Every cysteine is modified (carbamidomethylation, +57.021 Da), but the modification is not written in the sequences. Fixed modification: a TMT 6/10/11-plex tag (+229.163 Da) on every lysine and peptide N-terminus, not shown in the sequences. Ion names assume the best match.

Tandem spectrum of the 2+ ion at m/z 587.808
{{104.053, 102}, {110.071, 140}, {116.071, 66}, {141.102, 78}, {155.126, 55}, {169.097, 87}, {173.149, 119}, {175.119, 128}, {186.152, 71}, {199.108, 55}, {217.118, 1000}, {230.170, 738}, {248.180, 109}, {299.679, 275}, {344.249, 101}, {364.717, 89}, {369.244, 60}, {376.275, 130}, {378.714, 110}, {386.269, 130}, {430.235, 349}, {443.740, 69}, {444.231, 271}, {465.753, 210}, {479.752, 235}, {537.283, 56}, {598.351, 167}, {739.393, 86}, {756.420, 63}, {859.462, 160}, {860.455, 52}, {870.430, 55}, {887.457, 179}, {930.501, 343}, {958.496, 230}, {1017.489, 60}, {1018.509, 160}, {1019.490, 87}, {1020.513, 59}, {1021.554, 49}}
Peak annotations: 217.118 -> y2; 386.269 -> b1; 598.351 -> b3; 756.420 -> b5; 378.714 -> b5²⁺; 887.457 -> b6; 444.231 -> b6²⁺; 958.496 -> b7; 479.752 -> b7²⁺; 199.108 -> y2-H2O; 739.393 -> b5-NH3; 870.430 -> b6-NH3; 859.462 -> a6; 930.501 -> a7; 141.102 -> int. AP-CO; 169.097 -> int. AP; 104.053 -> imm. M; 230.170 -> tag ion
Hits:
1) RPDGTMAPT (0.98)
Modifications: only the fixed ones
Elemental formula: C46[13C]4H84N13[15N]O16S
Calculated mass: 1173.6015 Da
Bond coverage: 5 of 8
Organism: Equus caballus
Observed mass: 1173.601 Da
Residues the ladder does not order: P2-D3, G4-T5, P8-T9

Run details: The sample analysed here came from Equus caballus. Experimental condition: material: saliva; mixed conditions: acute abdominal disease and healthy horses with pooled internal standard. Digestion protease: trypsin. Which instrument? Q Exactive Plus.